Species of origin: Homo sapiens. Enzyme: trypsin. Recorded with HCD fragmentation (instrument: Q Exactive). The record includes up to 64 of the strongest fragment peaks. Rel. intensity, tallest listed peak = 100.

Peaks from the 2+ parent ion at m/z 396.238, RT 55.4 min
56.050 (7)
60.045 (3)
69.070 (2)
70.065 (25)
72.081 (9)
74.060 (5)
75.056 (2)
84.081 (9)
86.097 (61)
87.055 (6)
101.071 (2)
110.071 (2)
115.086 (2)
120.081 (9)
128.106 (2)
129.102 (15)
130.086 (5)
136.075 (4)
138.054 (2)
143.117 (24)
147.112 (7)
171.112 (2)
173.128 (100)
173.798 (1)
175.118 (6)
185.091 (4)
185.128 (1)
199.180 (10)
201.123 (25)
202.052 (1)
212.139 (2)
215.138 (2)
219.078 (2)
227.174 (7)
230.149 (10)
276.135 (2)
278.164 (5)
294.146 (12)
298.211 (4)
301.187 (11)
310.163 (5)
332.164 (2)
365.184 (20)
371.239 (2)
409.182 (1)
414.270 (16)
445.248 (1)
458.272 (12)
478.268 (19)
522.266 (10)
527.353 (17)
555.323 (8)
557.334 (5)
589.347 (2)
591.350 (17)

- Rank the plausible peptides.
  #1 SLILAM(ox)K: confident

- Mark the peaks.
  {"60.05": "a1", "84.08": "K-NH3 immonium", "86.10": "L/I immonium", "129.10": "y1-H2O", "130.09": "y1-NH3", "147.11": "y1", "173.13": "a2", "185.13": "internal-LA", "199.18": "internal-LI-CO", "201.12": "b2", "219.08": "internal-AM(ox)", "227.17": "internal-LI", "230.15": "y2-CH4SO", "276.14": "y2-H2O", "294.15": "y2", "298.21": "internal-ILA", "301.19": "y3-CH4SO", "332.16": "internal-LAM(ox)", "365.18": "y3", "414.27": "y4-CH4SO", "445.25": "internal-ILAM(ox)", "478.27": "y4", "527.35": "y5-CH4SO", "591.35": "y5"}